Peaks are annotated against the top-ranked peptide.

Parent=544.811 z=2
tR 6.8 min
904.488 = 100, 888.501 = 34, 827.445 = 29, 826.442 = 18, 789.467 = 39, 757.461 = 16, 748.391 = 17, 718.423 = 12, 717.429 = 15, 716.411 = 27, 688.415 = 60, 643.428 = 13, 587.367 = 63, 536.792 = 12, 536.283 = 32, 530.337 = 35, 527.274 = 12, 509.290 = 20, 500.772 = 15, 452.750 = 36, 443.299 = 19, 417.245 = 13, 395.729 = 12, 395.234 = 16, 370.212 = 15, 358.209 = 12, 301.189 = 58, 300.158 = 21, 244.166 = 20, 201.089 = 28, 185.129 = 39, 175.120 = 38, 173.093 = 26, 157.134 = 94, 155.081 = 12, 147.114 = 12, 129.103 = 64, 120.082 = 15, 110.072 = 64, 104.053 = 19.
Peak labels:
904.488 y8
157.134 a2
587.367 y5
688.415 y6
185.129 b2
789.467 y7
175.120 y1
452.750 y8(2+)
530.337 y4
300.158 b3
509.290 y9(2+)
395.234 y7(2+)
500.772 y9-NH3(2+)
Peptide call: ALDTTGVQKR - 99%
Modifications: none
Matched intensity: 48%
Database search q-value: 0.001
Protein: Small ribosomal subunit protein uS12 (rpsL, A0A8S0XAM9)
Organism: Acididesulfobacillus acetoxydans
Observed mass: 1087.607 Da
Peptide ends: one end was not made by the enzyme
Residues whose order the peaks leave open: V7-K9

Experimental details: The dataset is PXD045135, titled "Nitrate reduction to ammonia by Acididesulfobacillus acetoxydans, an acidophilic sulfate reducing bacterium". The origin of the sample is Acididesulfobacillus acetoxydans. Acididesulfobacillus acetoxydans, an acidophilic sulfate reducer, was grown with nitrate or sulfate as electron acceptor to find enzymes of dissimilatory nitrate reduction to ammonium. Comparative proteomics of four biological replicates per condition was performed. Sample details: strain: DSM 29876; material: cells; medium: anoxic basal medium with glycerol and yeast extract; time: mid-exponential phase; treatment: sulfate as electron acceptor (20 mM sulfate). Proteins were digested with trypsin. Acquisition: HCD on Orbitrap Exploris 480.